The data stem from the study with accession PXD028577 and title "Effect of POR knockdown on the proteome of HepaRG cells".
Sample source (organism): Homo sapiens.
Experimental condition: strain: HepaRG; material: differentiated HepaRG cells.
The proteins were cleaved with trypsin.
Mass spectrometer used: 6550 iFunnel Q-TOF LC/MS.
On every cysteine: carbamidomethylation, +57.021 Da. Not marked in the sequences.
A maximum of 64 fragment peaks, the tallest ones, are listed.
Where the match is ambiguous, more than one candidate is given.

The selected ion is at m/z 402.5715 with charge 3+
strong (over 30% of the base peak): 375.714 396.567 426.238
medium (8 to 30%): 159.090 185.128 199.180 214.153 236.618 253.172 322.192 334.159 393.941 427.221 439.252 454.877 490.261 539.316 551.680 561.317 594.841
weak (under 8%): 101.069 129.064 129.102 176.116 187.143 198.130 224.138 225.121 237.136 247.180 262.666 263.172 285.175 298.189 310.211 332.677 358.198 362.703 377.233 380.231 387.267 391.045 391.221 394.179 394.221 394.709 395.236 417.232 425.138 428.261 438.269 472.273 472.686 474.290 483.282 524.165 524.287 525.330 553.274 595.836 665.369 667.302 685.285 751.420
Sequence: QLLTPEHVLR
Confidence: confident, 99%
Lower-ranked matches: nothing close
Formula: C54H92N16O15 | Theoretical neutral mass: 1204.6928 Da | Intensity explained: 44% | Bond coverage: 5 of 9 | Species: Homo sapiens | Residues the ladder does not order: P5-E6, V8-R10
Fragment matches: 101.069: a1, 214.153: a2, 224.138: b2-H2O, 225.121: b2-NH3, 262.666: y4++, 375.714: y6++, 387.267: y3, 396.567: prec-H2O+++, 417.232: y7-H2O++, 426.238: y7++, 438.269: b4-H2O, 439.252: b4-NH3, 539.316: y9++